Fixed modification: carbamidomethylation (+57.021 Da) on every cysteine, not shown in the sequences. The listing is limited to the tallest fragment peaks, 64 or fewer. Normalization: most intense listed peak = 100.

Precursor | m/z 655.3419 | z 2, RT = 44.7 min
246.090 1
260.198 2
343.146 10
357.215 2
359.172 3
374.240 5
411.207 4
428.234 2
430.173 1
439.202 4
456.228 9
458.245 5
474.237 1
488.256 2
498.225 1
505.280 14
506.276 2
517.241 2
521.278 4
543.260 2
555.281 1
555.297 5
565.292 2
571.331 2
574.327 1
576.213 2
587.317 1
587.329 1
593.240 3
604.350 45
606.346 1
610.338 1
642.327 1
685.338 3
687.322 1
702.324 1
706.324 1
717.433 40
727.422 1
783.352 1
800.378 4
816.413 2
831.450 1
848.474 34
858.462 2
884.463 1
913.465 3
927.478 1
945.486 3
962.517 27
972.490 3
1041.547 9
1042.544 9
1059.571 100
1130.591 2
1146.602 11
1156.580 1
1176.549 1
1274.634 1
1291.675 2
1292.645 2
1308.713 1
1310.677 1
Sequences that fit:
  YSPNMIVMNLK | 99%
Chemical formula: C58H96N14O16S2
Monoisotopic mass: 1308.6570 Da
Precursor mass error: +9.3 ppm
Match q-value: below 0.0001
Order not shown by the fragments: L10-K11
Matched peaks:
246.09: internal-NM
260.20: y2
343.15: internal-PNM
357.22: y3-NH3
359.17: internal-NMI
374.24: y3
430.17: internal-SPNM
456.23: internal-PNMI
458.25: internal-NMIV
488.26: y4-NH3
505.28: y4
555.30: internal-PNMIV
565.29: y10-NH3^2
576.21: b5-NH3
587.32: y5-NH3
593.24: b5
604.35: y5
706.32: b6
717.43: y6
831.45: y7-NH3
848.47: y7
945.49: y8-NH3
962.52: y8
1042.54: y9-NH3
1059.57: y9
1146.60: y10

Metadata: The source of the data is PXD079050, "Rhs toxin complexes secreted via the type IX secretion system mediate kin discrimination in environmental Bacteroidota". This sample is of Chryseobacterium nematophagum origin. Proteins were digested with trypsin. MS/MS acquired on timsTOF HT.